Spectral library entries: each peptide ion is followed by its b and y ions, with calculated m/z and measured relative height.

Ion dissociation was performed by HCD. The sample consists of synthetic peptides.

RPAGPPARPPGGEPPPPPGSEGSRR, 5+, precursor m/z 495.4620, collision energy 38
175.119 / 16 [y1]; 238.140 / 4 [y4 2+]; 240.140 / 5 [b5 2+]; 254.161 / 2 [b2]; 288.666 / 1 [b6 2+]; 314.830 / 4 [y9 3+]; 325.198 / 5 [b3]; 347.181 / 7 [y10 3+]; 374.688 / 2 [y7 2+]; 379.532 / 6 [y11 3+];
382.220 / 48 [b4]; 402.235 / 3 [b8 2+]; 411.883 / 3 [y12 3+]; 423.215 / 41 [y8 2+]; 471.741 / 52 [y9 2+]; 475.274 / 2 [y4]; 520.268 / 44 [y10 2+]; 527.799 / 2 [b11 2+]; 556.310 / 21 [b12 2+]; 568.794 / 15 [y11 2+];
617.320 / 8 [y12 2+]; 620.831 / 100 [b13 2+]; 647.362 / 3 [b7]; 665.677 / 7 [y20 3+]; 669.357 / 15 [b14 2+]; 748.370 / 4 [y7]; 845.422 / 9 [y8]; 942.475 / 6 [y9]; 1039.528 / 2 [y10]

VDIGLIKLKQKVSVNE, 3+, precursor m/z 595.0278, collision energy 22
148.060 / 28 [y1]; 215.103 / 56 [b2]; 262.103 / 13 [y2]; 328.187 / 13 [b3]; 361.172 / 1 [y3]; 385.208 / 5 [b4]; 402.217 / 1 [y7 2+]; 448.204 / 2 [y4]; 466.264 / 2 [y8 2+]; 490.829 / 2 [b9 2+];
498.292 / 5 [b5]; 522.806 / 2 [y9 2+]; 547.272 / 1 [y5]; 554.858 / 1 [b10 2+]; 586.854 / 7 [y10 2+]; 611.376 / 2 [b6]; 618.906 / 2 [b11 2+]; 643.396 / 18 [y11 2+]; 668.440 / 3 [b12 2+]; 675.367 / 2 [y6];
699.938 / 12 [y12 2+]; 711.956 / 7 [b13 2+]; 728.448 / 100 [y13 2+]; 739.471 / 1 [b7]; 761.490 / 12 [b14 2+]; 784.990 / 83 [y14 2+]; 803.426 / 3 [y7]; 818.511 / 21 [b15 2+]; 842.504 / 50 [y15 2+]; 852.555 / 1 [b8];
931.521 / 1 [y8]; 980.650 / 1 [b9]; 1044.605 / 1 [y9]

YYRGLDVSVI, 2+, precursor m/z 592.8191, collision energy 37
132.102 / 21 [y1]; 231.170 / 11 [y2]; 327.134 / 2 [b2]; 384.687 / 5 [b6 2+]; 477.738 / 2 [b8 2+]; 483.235 / 6 [b3]; 540.257 / 2 [b4]; 653.341 / 6 [b5]; 768.367 / 100 [b6]; 858.504 / 1 [y8];
867.436 / 19 [b7]; 954.468 / 45 [b8]; 1053.536 / 6 [b9]

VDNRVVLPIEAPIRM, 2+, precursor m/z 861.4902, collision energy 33
485.247 / 3 [b4]; 516.296 / 2 [y4]; 587.333 / 13 [y5]; 754.443 / 100 [y13 2+]; 786.965 / 3 [b14 2+]; 796.468 / 16 [b7]; 926.513 / 8 [y8]; 1039.597 / 4 [y9]; 1135.647 / 8 [b10]; 1138.665 / 4 [y10];
1206.684 / 4 [b11]; 1237.734 / 4 [y11]

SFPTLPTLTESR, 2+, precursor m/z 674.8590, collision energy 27
175.119 / 1 [y1]; 235.108 / 6 [b2]; 262.151 / 3 [y2]; 332.160 / 1 [b3]; 391.194 / 1 [y3]; 402.217 / 5 [y7 2+]; 433.208 / 2 [b4]; 458.759 / 7 [y8 2+]; 492.241 / 3 [y4]; 546.292 / 3 [b5];
557.809 / 100 [y10 2+]; 605.325 / 1 [y5]; 631.343 / 1 [y11 2+]; 706.373 / 3 [y6]; 803.426 / 87 [y7]; 916.510 / 10 [y8]; 1017.557 / 8 [y9]; 1114.610 / 18 [y10]

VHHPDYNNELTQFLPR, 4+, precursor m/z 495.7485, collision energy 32
119.071 / 1 [b2 2+]; 136.589 / 2 [y2 2+]; 175.119 / 13 [y1]; 193.132 / 1 [y3 2+]; 237.135 / 23 [b2]; 266.666 / 1 [y4 2+]; 272.172 / 43 [y2]; 293.640 / 6 [b5 2+]; 330.695 / 2 [y5 2+]; 369.493 / 1 [b9 3+];
374.194 / 37 [b3]; 381.219 / 3 [y6 2+]; 385.256 / 32 [y3]; 432.193 / 25 [b7 2+]; 440.870 / 7 [b11 3+]; 471.246 / 2 [b4]; 489.215 / 75 [b8 2+]; 532.324 / 100 [y4]; 553.736 / 64 [b9 2+]; 586.273 / 9 [b5];
610.278 / 8 [b10 2+]; 660.383 / 55 [y5]; 660.802 / 2 [b11 2+]; 724.831 / 2 [b12 2+]; 749.337 / 8 [b6]; 761.430 / 51 [y6]; 863.379 / 15 [b7]; 874.515 / 4 [y7]; 977.422 / 12 [b8]; 1106.465 / 10 [b9]

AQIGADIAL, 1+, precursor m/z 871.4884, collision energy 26
200.103 / 37 [b2]; 313.187 / 24 [b3]; 370.208 / 12 [b4]; 441.246 / 27 [b5]; 556.273 / 100 [b6]; 559.309 / 9 [y6]; 669.357 / 94 [b7]; 672.393 / 43 [y7]; 740.394 / 74 [b8]

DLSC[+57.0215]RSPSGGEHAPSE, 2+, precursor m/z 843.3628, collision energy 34
148.060 / 6 [y1]; 229.118 / 8 [b2]; 235.092 / 26 [y2]; 316.150 / 3 [b3]; 332.145 / 85 [y3]; 403.182 / 21 [y4]; 509.225 / 3 [b10 2+]; 540.241 / 6 [y5]; 573.746 / 4 [b11 2+]; 632.282 / 11 [b5];
642.275 / 100 [b12 2+]; 669.284 / 3 [y6]; 677.794 / 36 [b13 2+]; 719.314 / 7 [b6]; 726.320 / 3 [b14 2+]; 769.836 / 4 [b15 2+]; 785.849 / 4 [y15 2+]; 903.399 / 5 [b8]; 960.420 / 4 [b9]; 967.412 / 3 [y10];
1017.442 / 11 [b10]; 1146.484 / 89 [b11]; 1283.543 / 18 [b12]; 1354.580 / 16 [b13]

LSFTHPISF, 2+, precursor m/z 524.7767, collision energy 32
166.086 / 84 [y1]; 201.123 / 46 [b2]; 253.118 / 62 [y2]; 366.202 / 2 [y3]; 463.255 / 61 [y4]; 586.298 / 23 [b5]; 600.314 / 21 [y5]; 683.351 / 41 [b6]; 701.362 / 17 [y6]; 796.435 / 17 [b7];
848.430 / 61 [y7]; 883.467 / 10 [b8]; 935.462 / 100 [y8]

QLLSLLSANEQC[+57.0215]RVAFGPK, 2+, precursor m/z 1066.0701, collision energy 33
147.113 / 10 [y1]; 242.150 / 88 [b2]; 244.166 / 47 [y2]; 301.187 / 76 [y3]; 355.234 / 66 [b3]; 442.266 / 48 [b4]; 448.255 / 72 [y4]; 519.293 / 34 [y5]; 555.350 / 26 [b5]; 732.357 / 10 [y13 2+];
774.462 / 13 [y7]; 788.899 / 14 [y14 2+]; 845.441 / 23 [y15 2+]; 888.957 / 49 [y16 2+]; 934.493 / 13 [y8]; 945.499 / 55 [y17 2+]; 1002.041 / 24 [y18 2+]; 1062.551 / 36 [y9]; 1191.594 / 27 [y10]; 1305.637 / 43 [y11];
1376.674 / 47 [y12]; 1463.706 / 100 [y13]; 1576.790 / 43 [y14]

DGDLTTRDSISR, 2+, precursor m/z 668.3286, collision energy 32
173.056 / 2 [b2]; 175.119 / 13 [y1]; 262.151 / 2 [y2]; 288.083 / 15 [b3]; 367.201 / 1 [y6 2+]; 375.235 / 1 [y3]; 401.167 / 2 [b4]; 417.725 / 2 [y7 2+]; 462.267 / 21 [y4]; 468.249 / 3 [y8 2+];
481.215 / 1 [b9 2+]; 502.214 / 2 [b5]; 524.791 / 69 [y9 2+]; 577.294 / 6 [y5]; 581.273 / 1 [b11 2+]; 582.304 / 3 [y10 2+]; 610.815 / 100 [y11 2+]; 759.363 / 4 [b7]; 834.443 / 1 [y7]; 874.390 / 11 [b8];
935.490 / 1 [y8]; 961.422 / 3 [b9]; 1074.506 / 3 [b10]; 1161.538 / 4 [b11]

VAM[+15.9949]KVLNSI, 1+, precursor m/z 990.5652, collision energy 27
318.148 / 25 [b3]; 446.243 / 47 [b4]; 545.312 / 100 [b5]; 658.396 / 70 [b6]; 673.424 / 17 [y6]; 772.439 / 35 [b7]; 820.460 / 10 [y7]; 859.471 / 30 [b8]

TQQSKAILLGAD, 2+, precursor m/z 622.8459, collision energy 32
134.045 / 78 [y1]; 205.082 / 63 [y2]; 230.114 / 100 [b2]; 262.103 / 45 [y3]; 358.172 / 23 [b3]; 375.187 / 35 [y4]; 379.214 / 11 [b7 2+]; 435.756 / 11 [b8 2+]; 445.204 / 13 [b4]; 488.271 / 15 [y5];
520.809 / 5 [b10 2+]; 573.299 / 13 [b5]; 644.336 / 39 [b6]; 757.420 / 84 [b7]; 800.488 / 8 [y8]; 870.504 / 88 [b8]; 887.520 / 19 [y9]; 983.588 / 27 [b9]; 1015.578 / 29 [y10]; 1040.610 / 14 [b10]

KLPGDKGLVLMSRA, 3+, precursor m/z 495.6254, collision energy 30
242.186 / 9 [b2]; 246.156 / 1 [y2]; 289.160 / 1 [y5 2+]; 320.195 / 2 [b6 2+]; 333.188 / 4 [y3]; 338.694 / 1 [y6 2+]; 339.239 / 1 [b3]; 348.706 / 1 [b7 2+]; 405.248 / 1 [b8 2+]; 454.782 / 1 [b9 2+];
464.229 / 11 [y4]; 487.794 / 2 [y9 2+]; 511.287 / 1 [b5]; 545.308 / 2 [y10 2+]; 573.819 / 4 [y11 2+]; 577.313 / 17 [y5]; 622.345 / 100 [y12 2+]; 639.382 / 2 [b6]; 676.381 / 9 [y6]; 678.887 / 9 [y13 2+];
696.404 / 1 [b7]; 789.465 / 2 [y7]; 809.488 / 1 [b8]; 846.487 / 8 [y8]; 908.556 / 1 [b9]; 974.582 / 1 [y9]; 1089.609 / 1 [y10]; 1146.630 / 1 [y11]